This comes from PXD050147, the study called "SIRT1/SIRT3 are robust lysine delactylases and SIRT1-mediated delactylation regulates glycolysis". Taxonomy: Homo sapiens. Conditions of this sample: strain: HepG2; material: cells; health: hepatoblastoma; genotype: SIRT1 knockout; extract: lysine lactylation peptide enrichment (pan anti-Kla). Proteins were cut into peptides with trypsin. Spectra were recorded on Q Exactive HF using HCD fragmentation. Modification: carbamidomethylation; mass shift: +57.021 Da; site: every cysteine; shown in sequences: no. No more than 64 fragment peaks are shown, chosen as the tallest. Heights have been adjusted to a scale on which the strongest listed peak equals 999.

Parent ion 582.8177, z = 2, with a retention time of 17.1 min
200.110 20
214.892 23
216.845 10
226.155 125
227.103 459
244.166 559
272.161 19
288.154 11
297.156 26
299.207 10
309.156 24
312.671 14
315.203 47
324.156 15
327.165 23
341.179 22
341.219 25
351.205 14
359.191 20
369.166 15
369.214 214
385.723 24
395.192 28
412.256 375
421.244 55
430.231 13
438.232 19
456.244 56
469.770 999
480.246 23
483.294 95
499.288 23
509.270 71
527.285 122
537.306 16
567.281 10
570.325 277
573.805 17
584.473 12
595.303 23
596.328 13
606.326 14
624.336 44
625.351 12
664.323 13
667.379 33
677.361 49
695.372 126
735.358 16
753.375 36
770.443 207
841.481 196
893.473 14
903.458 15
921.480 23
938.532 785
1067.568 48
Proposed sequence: PEPAK[+72.0211]SAPAPK (0.75)
Fragment matches:
244.166 y2 +PK
315.203 y3 +A
412.256 y4 +P
483.294 y5 +A
570.325 y6 +S
770.443 y7 +K[+72.0211]
385.723 y7 2+
841.481 y8 +A
421.244 y8 2+
938.532 y9 +P
469.770 y9 2+
1067.568 y10 +E
227.103 b2 +PE
324.156 b3 +P
395.192 b4 +A
753.375 b7 +K[+72.0211]SA
226.155 y2-H2O
903.458 b9-H2O
272.161 internal-AK[+72.0211]
288.154 internal-K[+72.0211]S
327.165 internal-SAPA
359.191 internal-AK[+72.0211]S
369.214 internal-PAK[+72.0211]
430.231 internal-AK[+72.0211]SA
456.244 internal-PAK[+72.0211]S
527.285 internal-PAK[+72.0211]SA
624.336 internal-PAK[+72.0211]SAP